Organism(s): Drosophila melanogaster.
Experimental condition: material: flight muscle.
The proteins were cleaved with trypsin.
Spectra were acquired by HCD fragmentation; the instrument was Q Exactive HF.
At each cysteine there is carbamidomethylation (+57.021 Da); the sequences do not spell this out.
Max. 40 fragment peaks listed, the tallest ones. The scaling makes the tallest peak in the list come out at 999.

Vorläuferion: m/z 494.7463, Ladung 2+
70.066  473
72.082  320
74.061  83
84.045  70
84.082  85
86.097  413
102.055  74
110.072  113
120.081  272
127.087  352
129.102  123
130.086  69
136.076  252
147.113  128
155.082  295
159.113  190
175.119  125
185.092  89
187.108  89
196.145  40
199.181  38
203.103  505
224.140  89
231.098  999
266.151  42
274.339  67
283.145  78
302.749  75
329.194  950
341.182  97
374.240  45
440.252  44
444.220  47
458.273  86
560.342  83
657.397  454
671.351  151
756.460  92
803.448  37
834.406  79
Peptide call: GPYNIDPGR (confidence 99%)
Modified residues: none
Precursor mass error: +0.7 ppm
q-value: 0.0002
Source protein: Alanine--tRNA ligase, mitochondrial (AlaRS-m, Q9VRJ1)
Position in protein: 127-135
Fragment annotation:
70.066  473 P immonium
72.082  320 n/a
74.061  83 n/a
84.045  70 n/a
84.082  85 n/a
86.097  413 L/I immonium
102.055  74 n/a
110.072  113 n/a
120.081  272 n/a
127.087  352 a_2
129.102  123 n/a
130.086  69 n/a
136.076  252 Y immonium
147.113  128 n/a
155.082  295 b_2
159.113  190 n/a
175.119  125 y_1
185.092  89 n/a
187.108  89 n/a
196.145  40 n/a
199.181  38 n/a
203.103  505 n/a
224.140  89 n/a
231.098  999 n/a
266.151  42 n/a
274.339  67 n/a
283.145  78 n/a
302.749  75 n/a
329.194  950 y_3
341.182  97 n/a
374.240  45 n/a
440.252  44 n/a
444.220  47 y_4
458.273  86 n/a
560.342  83 n/a
657.397  454 n/a
671.351  151 y_6
756.460  92 n/a
803.448  37 n/a
834.406  79 y_7